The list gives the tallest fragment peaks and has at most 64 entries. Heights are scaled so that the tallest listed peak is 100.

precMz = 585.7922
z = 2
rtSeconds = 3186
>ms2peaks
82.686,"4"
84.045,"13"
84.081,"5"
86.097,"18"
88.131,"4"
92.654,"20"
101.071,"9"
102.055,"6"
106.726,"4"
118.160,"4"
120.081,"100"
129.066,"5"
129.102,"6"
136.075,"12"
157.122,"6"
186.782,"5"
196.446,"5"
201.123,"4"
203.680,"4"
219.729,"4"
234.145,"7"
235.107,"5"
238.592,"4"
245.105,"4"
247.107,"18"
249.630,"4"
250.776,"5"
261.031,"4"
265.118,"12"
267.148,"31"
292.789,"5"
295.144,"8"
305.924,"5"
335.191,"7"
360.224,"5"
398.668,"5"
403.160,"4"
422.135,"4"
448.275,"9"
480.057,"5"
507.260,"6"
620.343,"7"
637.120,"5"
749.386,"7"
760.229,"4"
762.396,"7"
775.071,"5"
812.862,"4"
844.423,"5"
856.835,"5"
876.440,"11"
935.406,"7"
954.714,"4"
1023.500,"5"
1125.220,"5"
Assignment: FFNGGAELTSK
Posterior probability: 99%
Competing matches: none
Molecular formula: C53H79N13O17
Mass error: -1.6 ppm
Bond coverage: 6 of 10
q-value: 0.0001
Measured neutral mass: 1169.570 Da
Order not shown by the fragments: G4-E7, S10-K11
Peak assignments: 84.045 = E-H2O immonium | 84.081 = K-NH3 immonium | 86.097 = L/I immonium | 101.071 = internal-GA-CO | 102.055 = E immonium | 120.081 = F immonium | 129.066 = internal-GA | 129.102 = y1-H2O | 234.145 = y2 | 267.148 = a2 | 295.144 = b2 | 335.191 = y3 | 448.275 = y4 | 762.396 = y8 | 876.440 = y9 | 1023.500 = y10

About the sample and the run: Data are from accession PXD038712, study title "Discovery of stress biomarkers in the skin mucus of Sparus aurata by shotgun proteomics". The sample under study is from Sparus aurata. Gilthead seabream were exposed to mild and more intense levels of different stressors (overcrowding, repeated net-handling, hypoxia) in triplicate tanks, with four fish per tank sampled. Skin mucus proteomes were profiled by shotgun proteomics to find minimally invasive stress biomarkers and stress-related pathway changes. Experimental condition: material: skin mucus; treatment: hypoxia. Peptides were produced with trypsin as the protease. Run on Q Exactive.